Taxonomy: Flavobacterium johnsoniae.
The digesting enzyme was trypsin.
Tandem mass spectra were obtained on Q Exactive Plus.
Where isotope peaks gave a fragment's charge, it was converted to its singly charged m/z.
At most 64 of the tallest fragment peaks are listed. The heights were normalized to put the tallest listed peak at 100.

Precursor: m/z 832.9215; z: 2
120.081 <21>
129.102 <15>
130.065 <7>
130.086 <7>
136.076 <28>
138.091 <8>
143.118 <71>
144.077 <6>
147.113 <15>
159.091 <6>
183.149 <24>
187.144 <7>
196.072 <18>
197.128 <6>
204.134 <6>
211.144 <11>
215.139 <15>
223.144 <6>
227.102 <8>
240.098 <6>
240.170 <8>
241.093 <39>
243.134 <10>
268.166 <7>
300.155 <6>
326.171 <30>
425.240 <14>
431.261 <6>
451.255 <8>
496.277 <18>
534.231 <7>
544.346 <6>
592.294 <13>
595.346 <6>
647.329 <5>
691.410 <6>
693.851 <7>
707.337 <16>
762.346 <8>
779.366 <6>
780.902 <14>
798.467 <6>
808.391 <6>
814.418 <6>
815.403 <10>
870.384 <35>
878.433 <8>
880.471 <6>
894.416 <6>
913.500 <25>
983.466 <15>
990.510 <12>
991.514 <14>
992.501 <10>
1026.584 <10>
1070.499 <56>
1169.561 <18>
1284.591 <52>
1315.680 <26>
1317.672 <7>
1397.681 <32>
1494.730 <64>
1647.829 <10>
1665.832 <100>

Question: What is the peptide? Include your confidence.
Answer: [Carbamidomethyl]-LPIDVSIYDSQETK (good)

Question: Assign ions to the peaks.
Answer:
147.11	y1
592.29	y5
870.38	y7
983.47	y8
1070.50	y9
1169.56	y10
1284.59	y11
1397.68	y12
1494.73	y13
268.17	b2
496.28	b4
595.35	b5
129.10	y1-H2O
130.09	y1-NH3
143.12	a1
240.17	a2
183.15	internal PI-CO
211.14	internal PI
326.17	internal PID
425.24	internal PIDV
136.08	immonium Y

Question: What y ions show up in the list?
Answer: y1, y5, y7, y8, y9, y10, y11, y12 and y13.

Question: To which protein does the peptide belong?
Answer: Amino acid/amide ABC transporter substrate-binding protein, HAAT family (SAMN05444388_105126, A0A1M5NUA1), residues 401 to 414.